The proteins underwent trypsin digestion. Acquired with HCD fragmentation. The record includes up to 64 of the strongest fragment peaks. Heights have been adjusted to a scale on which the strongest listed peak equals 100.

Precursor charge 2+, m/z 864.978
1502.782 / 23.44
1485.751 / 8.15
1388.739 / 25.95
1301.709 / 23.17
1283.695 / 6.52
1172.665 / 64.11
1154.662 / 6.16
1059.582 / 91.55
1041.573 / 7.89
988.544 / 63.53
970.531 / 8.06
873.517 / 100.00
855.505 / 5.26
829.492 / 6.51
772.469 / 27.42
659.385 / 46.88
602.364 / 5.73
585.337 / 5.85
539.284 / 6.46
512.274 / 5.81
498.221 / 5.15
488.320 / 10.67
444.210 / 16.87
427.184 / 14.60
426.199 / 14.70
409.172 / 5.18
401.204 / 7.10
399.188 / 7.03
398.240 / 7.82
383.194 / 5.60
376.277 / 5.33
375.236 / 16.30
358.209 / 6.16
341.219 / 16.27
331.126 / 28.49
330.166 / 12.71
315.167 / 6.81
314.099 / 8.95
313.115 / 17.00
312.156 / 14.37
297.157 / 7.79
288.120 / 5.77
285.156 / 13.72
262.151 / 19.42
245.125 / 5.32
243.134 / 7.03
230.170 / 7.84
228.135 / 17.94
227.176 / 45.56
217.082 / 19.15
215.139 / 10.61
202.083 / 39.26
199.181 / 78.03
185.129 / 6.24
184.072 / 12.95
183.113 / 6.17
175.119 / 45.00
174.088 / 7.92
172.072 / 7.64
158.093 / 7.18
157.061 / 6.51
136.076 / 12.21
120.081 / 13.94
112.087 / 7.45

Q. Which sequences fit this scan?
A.
- ILNSELADTLGNLLSR (99%)

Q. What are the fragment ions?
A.
175.119	y1
262.151	y2
375.236	y3
488.320	y4
602.364	y5
659.385	y6
772.469	y7
873.517	y8
988.544	y9
1059.582	y10
1172.665	y11
1301.709	y12
1388.739	y13
1502.782	y14
227.176	b2
341.219	b3
158.093	y1-NH3
245.125	y2-NH3
358.209	y3-NH3
585.337	y5-NH3
855.505	y8-H2O
970.531	y9-H2O
1041.573	y10-H2O
1154.662	y11-H2O
1283.695	y12-H2O
1485.751	y14-NH3
539.284	b5-H2O
199.181	a2
172.072	internal GN
174.088	internal NS-CO
184.072	internal NS-H2O
185.129	internal LA
202.083	internal NS
215.139	internal TL
217.082	internal SE
228.135	internal LN
243.134	internal EL
285.156	internal LGN
288.120	internal ADT
297.157	internal LNS-H2O
312.156	internal SEL-H2O
313.115	internal NSE-H2O
315.167	internal LNS
330.166	internal SEL
331.126	internal NSE
398.240	internal LGNL
401.204	internal SELA
444.210	internal LNSE
112.087	Imm-R-NH3

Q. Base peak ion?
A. m/z 873.517 = y8; the last 8 residues (TLGNLLSR), charge 1+.